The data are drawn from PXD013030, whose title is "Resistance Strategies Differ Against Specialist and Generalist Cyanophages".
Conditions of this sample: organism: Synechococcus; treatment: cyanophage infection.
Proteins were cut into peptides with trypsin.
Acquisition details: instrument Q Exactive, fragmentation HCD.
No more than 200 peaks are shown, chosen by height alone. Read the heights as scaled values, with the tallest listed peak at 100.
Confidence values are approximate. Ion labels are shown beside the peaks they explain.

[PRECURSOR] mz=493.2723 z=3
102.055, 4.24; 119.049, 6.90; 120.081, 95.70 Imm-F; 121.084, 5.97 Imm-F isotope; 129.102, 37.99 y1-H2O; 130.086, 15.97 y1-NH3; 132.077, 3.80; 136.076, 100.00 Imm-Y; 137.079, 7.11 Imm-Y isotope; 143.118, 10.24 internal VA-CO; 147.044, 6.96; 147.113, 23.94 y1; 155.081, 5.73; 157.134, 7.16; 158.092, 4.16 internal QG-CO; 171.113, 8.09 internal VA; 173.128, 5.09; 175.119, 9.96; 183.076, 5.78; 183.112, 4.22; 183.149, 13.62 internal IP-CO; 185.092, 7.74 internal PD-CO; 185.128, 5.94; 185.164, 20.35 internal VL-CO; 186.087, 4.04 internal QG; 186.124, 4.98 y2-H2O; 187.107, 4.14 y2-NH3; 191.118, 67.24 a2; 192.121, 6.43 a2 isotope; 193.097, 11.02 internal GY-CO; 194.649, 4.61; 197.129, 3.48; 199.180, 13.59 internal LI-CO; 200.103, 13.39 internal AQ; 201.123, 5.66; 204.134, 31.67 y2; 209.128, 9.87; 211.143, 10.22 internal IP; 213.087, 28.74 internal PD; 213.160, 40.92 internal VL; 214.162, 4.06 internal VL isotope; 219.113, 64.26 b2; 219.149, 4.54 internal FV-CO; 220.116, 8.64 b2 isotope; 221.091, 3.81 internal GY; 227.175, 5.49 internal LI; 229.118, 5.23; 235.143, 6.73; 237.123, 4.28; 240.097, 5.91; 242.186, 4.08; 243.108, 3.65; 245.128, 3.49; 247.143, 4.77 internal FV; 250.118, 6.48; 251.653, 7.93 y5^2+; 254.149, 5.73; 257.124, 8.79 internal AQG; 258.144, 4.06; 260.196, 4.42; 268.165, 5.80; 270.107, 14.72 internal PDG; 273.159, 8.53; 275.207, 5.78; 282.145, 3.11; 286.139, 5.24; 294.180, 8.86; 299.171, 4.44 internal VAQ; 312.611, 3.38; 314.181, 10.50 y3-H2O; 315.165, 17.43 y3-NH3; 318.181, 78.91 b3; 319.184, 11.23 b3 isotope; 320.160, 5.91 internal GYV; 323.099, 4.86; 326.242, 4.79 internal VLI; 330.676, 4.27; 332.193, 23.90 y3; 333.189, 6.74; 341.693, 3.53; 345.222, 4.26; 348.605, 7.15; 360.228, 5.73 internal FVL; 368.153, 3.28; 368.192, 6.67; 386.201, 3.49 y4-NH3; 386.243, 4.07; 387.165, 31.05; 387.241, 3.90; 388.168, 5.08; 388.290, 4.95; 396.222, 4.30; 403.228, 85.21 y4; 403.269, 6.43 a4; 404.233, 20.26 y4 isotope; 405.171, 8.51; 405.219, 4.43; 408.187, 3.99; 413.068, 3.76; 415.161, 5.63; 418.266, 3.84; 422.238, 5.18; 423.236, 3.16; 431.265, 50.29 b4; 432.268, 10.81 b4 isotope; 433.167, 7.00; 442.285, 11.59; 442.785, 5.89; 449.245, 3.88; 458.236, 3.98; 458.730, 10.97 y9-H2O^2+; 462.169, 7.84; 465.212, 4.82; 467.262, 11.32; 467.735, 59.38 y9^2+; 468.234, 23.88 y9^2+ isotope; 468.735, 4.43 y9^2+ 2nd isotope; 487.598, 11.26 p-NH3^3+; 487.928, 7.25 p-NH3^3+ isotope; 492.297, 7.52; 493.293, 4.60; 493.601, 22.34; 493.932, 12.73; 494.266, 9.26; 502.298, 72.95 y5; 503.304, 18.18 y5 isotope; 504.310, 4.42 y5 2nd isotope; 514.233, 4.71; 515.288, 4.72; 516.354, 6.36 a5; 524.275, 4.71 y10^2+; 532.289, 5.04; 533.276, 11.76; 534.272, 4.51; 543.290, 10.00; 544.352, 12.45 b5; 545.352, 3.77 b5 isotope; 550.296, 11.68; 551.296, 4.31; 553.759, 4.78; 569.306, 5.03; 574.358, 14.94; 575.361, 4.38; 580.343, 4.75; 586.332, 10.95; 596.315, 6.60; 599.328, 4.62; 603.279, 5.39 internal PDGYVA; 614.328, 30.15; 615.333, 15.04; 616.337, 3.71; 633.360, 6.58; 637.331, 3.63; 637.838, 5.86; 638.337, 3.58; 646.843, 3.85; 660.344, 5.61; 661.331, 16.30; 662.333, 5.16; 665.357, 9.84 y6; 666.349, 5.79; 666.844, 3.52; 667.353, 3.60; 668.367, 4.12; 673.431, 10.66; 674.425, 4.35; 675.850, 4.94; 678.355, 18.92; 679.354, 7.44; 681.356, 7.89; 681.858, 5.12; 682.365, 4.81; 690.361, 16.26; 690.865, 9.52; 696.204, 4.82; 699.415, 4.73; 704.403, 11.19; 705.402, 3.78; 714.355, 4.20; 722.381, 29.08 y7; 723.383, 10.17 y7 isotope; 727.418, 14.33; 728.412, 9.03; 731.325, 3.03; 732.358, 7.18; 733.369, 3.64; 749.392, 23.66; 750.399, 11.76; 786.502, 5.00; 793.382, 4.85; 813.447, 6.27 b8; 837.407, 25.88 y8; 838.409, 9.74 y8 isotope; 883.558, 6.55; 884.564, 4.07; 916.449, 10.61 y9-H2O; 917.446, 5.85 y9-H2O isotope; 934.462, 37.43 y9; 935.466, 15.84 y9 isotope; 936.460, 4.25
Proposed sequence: AFVLIPDGYVAQGK (prob. 99%)
Mods: none
Theoretical neutral mass: 1476.7977 Da
Error: -1.8 ppm
Share of listed intensity explained: 63%
Cleavages seen: 12 of 13
Measured neutral mass: 1476.795 Da